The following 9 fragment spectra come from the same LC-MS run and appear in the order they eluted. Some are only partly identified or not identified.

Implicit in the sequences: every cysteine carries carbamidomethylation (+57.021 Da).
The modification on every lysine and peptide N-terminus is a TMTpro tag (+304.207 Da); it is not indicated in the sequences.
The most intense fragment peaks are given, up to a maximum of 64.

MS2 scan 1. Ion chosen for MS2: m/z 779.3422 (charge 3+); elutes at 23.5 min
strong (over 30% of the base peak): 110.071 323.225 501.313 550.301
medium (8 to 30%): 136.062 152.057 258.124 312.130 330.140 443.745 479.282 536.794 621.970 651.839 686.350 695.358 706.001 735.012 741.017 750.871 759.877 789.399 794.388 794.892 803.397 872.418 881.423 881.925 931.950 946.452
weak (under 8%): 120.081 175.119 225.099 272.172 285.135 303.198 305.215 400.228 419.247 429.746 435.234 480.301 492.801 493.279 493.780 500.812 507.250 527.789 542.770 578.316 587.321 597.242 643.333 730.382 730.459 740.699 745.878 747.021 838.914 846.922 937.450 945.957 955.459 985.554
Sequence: RGGHSSVSTESESSS(+79.97)FHSS (0.60); alternatively RGGHSSVSTESESS(+79.97)SFHSS (0.20); alternatively RGGHSSVSTESES(+79.97)SSFHSS (0.15)
Protein match: C-X-C chemokine receptor type 4 (CXCR4, P61073)
Annotation, taking the likeliest candidate: 110.071 imm. H, 501.313 b2-NH3, 759.877 b12^2, 330.140 y3, 651.839 b10^2, 443.745 b6^2, 881.925 b15-H3PO4^2 iso1, 312.130 y3-H2O, 803.397 b13^2, 695.358 b11^2, 536.794 b8^2, 881.423 b15-H3PO4^2, 794.892 b13-NH3^2, 686.350 b11-H2O^2, 750.871 b12-H2O^2, 794.388 b13-H2O^2, 225.099 int HS, 527.789 b8-H2O^2, 285.135 int FH, 493.780 b7^2 iso1, 846.922 b14^2, 400.228 b5^2, 493.279 b7^2, 578.316 b9-H2O^2, 587.321 b9^2, 305.215 cleaved tag, 985.554 b7, 120.081 imm. F, 435.234 b6-NH3^2, 643.333 b10-NH3^2

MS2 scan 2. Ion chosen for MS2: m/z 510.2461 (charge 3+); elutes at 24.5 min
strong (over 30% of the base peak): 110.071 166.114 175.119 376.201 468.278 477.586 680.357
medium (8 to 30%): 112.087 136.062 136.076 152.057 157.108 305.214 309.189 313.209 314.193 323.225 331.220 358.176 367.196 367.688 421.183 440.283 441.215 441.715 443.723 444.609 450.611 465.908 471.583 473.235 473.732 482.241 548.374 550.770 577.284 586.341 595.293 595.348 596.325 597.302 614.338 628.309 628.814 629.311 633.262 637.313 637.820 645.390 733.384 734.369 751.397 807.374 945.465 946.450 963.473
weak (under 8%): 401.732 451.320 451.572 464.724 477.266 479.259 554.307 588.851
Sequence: YPDHS(+79.97)VDRR (0.99)
Explained intensity: 57%; Protein match: Scaffold attachment factor B1 (SAFB, Q15424)
Annotation: 376.201 y6-H3PO4^2, 110.071 imm. H, 680.357 b3, 175.119 y1, 468.278 b1, 477.586 prec-H3PO4^3, 166.114 y2^2, 331.220 y2, 482.241 y8-H3PO4^2, 112.087 imm. R-NH3, 440.283 a1, 751.397 y6-H3PO4, 305.214 cleaved tag, 314.193 y2-NH3, 963.473 y8-H3PO4, 136.076 imm. Y, 313.209 y2-H2O, 614.338 y5-H3PO4, 157.108 y1-H2O, 550.770 b7-H3PO4^2, 443.723 b5-H3PO4^2

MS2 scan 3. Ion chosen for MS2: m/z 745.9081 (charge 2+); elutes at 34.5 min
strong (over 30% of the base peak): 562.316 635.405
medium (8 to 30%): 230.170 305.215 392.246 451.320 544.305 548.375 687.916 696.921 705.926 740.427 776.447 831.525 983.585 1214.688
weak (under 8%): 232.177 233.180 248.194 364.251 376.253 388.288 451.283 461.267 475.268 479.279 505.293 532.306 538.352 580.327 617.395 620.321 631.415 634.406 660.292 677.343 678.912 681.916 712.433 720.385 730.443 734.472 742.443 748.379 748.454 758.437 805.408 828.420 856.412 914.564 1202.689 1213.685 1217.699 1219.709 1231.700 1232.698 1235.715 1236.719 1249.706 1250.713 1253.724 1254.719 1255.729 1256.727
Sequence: SST(+79.97)PVPSK (0.98)
Explained intensity: 54%; Protein match: Protein ECT2 (ECT2, Q9H8V3)
Annotation: 635.405 y3, 562.316 b3-H3PO4, 831.525 y5, 392.246 b1, 451.320 y1, 305.215 cleaved tag, 696.921 prec-H3PO4^2, 479.279 b2, 856.412 b5, 758.437 b5-H3PO4, 734.472 y4, 828.420 a5, 538.352 y2, 617.395 y3-H2O, 914.564 y6-H3PO4, 364.251 a1, 660.292 b3, 461.267 b2-H2O, 451.283 a2

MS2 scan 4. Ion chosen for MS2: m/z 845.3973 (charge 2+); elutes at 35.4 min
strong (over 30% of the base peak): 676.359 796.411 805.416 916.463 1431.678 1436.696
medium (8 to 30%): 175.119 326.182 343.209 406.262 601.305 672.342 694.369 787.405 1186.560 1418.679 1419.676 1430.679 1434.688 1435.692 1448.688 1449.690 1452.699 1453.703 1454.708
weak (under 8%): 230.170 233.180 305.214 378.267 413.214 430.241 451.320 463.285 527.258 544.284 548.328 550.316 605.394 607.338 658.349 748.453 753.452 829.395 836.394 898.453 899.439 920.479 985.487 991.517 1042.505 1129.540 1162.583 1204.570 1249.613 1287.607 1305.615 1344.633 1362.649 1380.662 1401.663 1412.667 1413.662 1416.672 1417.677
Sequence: TGSGS(+79.97)PFAGNSPAR (0.99)
Explained intensity: 49%; Protein match: Zinc finger CCCH domain-containing protein 4 (ZC3H4, Q9UPT8)
Annotation: 796.411 prec-H3PO4^2, 916.463 y9, 676.359 b5-H3PO4, 601.305 y6, 1186.560 y13-H3PO4, 406.262 b1, 326.182 y3-NH3, 672.342 y7, 343.209 y3, 175.119 y1, 430.241 y4, 898.453 y9-H2O, 607.338 b4, 1042.505 y11-H3PO4, 550.316 b3, 305.214 cleaved tag, 920.479 b7-H3PO4, 899.439 y9-NH3, 836.394 prec-H2O^2, 991.517 b8-H3PO4, 1129.540 y12-H3PO4, 463.285 b2, 985.487 y10-H3PO4, 527.258 y5-NH3, 1162.583 b10-H3PO4, 1249.613 b11-H3PO4, 378.267 a1, 413.214 y4-NH3, 544.284 y5

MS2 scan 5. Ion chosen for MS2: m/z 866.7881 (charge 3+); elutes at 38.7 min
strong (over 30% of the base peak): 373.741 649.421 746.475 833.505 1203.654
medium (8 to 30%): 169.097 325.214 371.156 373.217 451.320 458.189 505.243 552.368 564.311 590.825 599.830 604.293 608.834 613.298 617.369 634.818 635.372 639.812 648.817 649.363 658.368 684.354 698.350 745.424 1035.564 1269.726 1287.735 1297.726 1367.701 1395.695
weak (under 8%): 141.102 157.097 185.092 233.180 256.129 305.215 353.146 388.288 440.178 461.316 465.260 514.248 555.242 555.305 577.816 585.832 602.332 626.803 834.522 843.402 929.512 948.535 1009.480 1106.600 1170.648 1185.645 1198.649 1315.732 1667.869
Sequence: RS(+79.97)SQPSPTAVPASDSPPTK (0.50); alternatively RSS(+79.97)QPSPTAVPASDSPPTK (0.50)
Protein match: MAP7 domain-containing protein 1 (MAP7D1, Q3KQU3)
Annotation, taking the likeliest candidate: 746.475 y4, 649.421 y3, 373.741 y4^2, 1203.654 y9, 833.505 y5, 698.350 b10^2, 599.830 b9-H3PO4^2, 639.812 b9-H2O^2, 648.817 b9^2, 451.320 y1, 745.424 b4-H3PO4, 617.369 b3-H3PO4, 604.293 b8-H2O^2, 325.214 y3^2, 552.368 y2, 373.217 b4-H3PO4^2, 1297.726 b10-H3PO4, 564.311 b8-H3PO4^2, 649.363 b10-H3PO4^2, 371.156 int PASD, 1035.564 y7, 505.243 b6-H2O^2, 1395.695 b10, 458.189 int PASDS, 169.097 int PA, 1367.701 a10, 613.298 b8^2, 948.535 y6, 256.129 int PAS, 141.102 int PA-CO, 514.248 b6^2, 1198.649 b9-H3PO4, 1185.645 y9-H2O, 843.402 b4, 1106.600 y8, 465.260 b6-H3PO4^2, 1009.480 b6-H2O, 157.097 int PS-CO, 602.332 y9^2, 929.512 b6-H3PO4, 185.092 int PS, 305.215 cleaved tag, 1667.869 b14-H3PO4, 555.242 int PASDSP, 461.316 b1

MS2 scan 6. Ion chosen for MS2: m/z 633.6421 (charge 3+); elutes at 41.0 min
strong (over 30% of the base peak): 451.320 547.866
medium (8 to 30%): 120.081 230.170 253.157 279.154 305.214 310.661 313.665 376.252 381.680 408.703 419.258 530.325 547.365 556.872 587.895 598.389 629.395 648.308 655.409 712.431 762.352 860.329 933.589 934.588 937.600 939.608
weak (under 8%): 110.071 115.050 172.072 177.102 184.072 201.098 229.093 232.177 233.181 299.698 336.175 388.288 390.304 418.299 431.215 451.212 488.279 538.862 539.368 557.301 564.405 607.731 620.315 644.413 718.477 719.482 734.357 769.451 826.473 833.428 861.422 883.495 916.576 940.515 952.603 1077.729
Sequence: NS(+79.97)CNVGGGGGGFK (0.99)
Explained intensity: 34%; Protein match: 7SK snRNA methylphosphate capping enzyme (MEPCE, Q7L2J0)
Annotation: 451.320 y1, 762.352 b4-H3PO4, 120.081 imm. F, 305.214 cleaved tag, 655.409 y3, 860.329 b4, 598.389 y2, 712.431 y4, 419.258 b1, 648.308 b3-H3PO4, 940.515 y8, 488.279 b2-H3PO4, 769.451 y5, 861.422 b5-H3PO4, 826.473 y6, 229.093 int GGGG, 172.072 int GGG, 883.495 y7, 299.698 y2^2

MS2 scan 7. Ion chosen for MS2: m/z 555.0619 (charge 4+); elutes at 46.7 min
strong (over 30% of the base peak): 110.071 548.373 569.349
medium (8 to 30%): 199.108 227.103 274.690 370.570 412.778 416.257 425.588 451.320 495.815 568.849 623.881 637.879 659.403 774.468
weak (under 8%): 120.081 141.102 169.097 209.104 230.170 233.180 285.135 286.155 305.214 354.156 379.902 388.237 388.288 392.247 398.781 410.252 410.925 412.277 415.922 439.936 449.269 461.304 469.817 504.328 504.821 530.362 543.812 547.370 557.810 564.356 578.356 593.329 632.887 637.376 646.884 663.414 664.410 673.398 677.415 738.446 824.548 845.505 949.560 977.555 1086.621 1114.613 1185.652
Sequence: SKPS(+79.97)FHAPEPK (0.99)
Explained intensity: 73%; Protein match: Mitogen-activated protein kinase kinase kinase kinase 4 (MAP4K4, O95819)
Annotation: 548.373 y2, 569.349 b5-H3PO4^2, 110.071 imm. H, 774.468 y4, 412.778 b2^2, 637.879 b6-H3PO4^2, 451.320 y1, 199.108 int PE-CO, 274.690 y2^2, 227.103 int PE, 659.403 y3-H2O, 495.815 b4-H3PO4^2, 673.398 b7-H3PO4^2, 305.214 cleaved tag, 677.415 y3, 845.505 y5, 392.247 b1, 169.097 int AP, 120.081 imm. F, 530.362 y2-H2O, 141.102 int AP-CO, 824.548 b2, 209.104 int HA, 285.135 int FH, 461.304 b3^2

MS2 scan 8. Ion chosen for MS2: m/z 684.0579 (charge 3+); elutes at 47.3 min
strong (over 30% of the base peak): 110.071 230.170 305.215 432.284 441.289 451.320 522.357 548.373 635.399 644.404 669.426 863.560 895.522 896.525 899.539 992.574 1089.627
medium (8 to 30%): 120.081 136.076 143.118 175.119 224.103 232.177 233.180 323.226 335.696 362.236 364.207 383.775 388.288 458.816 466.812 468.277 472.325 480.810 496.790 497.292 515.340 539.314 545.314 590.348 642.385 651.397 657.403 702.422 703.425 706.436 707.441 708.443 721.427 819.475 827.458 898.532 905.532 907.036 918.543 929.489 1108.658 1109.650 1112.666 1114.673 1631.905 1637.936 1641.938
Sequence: GKS(+79.97)PPPEFAK (0.99)
Explained intensity: 37%; Protein match: Importin subunit alpha-5 (KPNA1, P52294)
Annotation: 432.284 b3-H3PO4^2, 451.320 y1, 992.574 y6, 1089.627 y7, 895.522 y5, 305.215 cleaved tag, 863.560 b3-H3PO4, 522.357 y2, 669.426 y3, 651.397 prec-H3PO4^3, 497.292 y6^2 iso1, 496.790 y6^2, 480.810 b4-H3PO4^2, 362.236 b1, 545.314 y7^2, 120.081 imm. F, 642.385 b7-H3PO4^2

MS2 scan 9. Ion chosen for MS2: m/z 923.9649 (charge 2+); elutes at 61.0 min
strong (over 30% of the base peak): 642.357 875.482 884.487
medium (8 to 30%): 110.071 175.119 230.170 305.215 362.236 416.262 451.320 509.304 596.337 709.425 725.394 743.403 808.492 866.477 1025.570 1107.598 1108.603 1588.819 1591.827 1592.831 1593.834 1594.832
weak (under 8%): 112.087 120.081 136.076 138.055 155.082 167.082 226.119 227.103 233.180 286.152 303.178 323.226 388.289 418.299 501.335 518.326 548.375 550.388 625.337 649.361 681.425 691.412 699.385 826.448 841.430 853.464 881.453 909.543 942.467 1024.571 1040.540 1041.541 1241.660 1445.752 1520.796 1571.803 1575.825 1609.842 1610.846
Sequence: GFSIVTDT(+79.97)PELQR (0.99)
Explained intensity: 35%; Protein match: Isoform 2 of Nebulette (NEBL, O76041-2)
Annotation: 642.357 y5, 175.119 y1, 725.394 y6-H3PO4, 596.337 b3, 709.425 b4, 808.492 b5, 416.262 y3, 305.215 cleaved tag, 1107.598 b8-H3PO4, 509.304 b2, 362.236 b1, 120.081 imm. F, 1024.571 b7, 681.425 a4, 625.337 y5-NH3, 303.178 y2, 1040.540 y9-H3PO4, 286.152 y2-NH3, 112.087 imm. R-NH3, 909.543 b6, 691.412 b4-H2O

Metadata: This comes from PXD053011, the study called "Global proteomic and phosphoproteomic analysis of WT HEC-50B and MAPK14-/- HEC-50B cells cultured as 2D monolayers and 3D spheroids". organism=Homo sapiens. Sample conditions: strain: HEC-50B; material: cells; time: 12 days culture; extract: phosphopeptides (Fe-NTA enrichment); mixed conditions: wild type and MAPK14 knockout, 2D monolayer and 3D spheroid; fraction: 4. Digestion enzyme: trypsin. Instrument: Orbitrap Exploris 480, HCD.